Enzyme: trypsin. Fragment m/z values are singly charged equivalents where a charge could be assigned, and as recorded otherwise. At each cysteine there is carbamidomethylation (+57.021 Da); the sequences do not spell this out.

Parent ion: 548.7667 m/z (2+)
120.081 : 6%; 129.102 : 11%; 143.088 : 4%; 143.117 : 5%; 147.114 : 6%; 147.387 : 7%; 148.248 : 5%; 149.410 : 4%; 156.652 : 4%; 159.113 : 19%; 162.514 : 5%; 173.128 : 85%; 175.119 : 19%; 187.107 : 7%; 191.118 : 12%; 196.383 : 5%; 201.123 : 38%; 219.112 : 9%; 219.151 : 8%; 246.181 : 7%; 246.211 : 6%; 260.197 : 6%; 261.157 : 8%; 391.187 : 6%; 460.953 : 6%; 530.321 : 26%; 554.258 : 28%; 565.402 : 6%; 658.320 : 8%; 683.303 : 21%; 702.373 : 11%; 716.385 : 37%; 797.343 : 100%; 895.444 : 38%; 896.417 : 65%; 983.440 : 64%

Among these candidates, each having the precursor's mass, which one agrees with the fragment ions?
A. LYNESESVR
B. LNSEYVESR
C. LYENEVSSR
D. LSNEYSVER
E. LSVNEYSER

Choice E, LSVNEYSER. The b and y ion matches total 2 for A, 3 for B, 2 for C, 4 for D and 8 for E.

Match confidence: 0.99
Fragment ions: {"internal SV-CO": 159.11, "a2": 173.13, "y1": 175.12, "internal SV": 187.11, "b2": 201.12, "y3": 391.19, "y4": 554.26, "y5": 683.30, "y6": 797.34, "y7": 896.42, "y8": 983.44}